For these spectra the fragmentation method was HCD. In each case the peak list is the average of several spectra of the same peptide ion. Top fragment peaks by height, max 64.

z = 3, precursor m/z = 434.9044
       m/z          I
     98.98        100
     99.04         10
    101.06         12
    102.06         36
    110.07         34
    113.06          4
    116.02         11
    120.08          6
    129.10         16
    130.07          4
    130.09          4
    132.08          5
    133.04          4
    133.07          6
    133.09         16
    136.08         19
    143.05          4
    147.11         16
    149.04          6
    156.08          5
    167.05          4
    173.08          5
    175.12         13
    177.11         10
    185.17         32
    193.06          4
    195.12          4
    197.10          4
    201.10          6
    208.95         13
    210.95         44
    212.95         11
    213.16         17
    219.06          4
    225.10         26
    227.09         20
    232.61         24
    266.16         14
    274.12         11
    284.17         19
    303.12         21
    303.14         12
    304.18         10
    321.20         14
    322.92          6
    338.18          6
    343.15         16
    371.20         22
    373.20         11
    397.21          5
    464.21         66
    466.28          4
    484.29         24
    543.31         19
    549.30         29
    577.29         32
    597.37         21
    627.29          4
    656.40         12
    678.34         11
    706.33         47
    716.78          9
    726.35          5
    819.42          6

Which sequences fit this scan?
RFC[Carbamidomethyl]LELLSHK
Probability: 0.99

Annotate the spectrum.
147.11 y1 | 284.17 y2 | 371.20 y3 | 484.29 y4 | 597.37 y5 | 304.18 b2 | 464.21 b3 | 232.61 b3^2+ | 577.29 b4 | 706.33 b5 | 819.42 b6 | 129.10 y1-H2O | 130.09 y1-NH3 | 266.16 y2-H2O | 466.28 y4-H2O | 549.30 a4 | 678.34 a5 | 338.18 int. LSH | 102.06 imm(E) | 110.07 imm(H) | 120.08 imm(F) | 133.04 imm(C(cam))

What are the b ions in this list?
b2, b3, b4, b5 and b6.

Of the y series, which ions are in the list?
y1, y2, y3, y4 and y5.

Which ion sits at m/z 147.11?
The ion observed at m/z 147.11 is y1. It represents the last residue (K), charge 1+.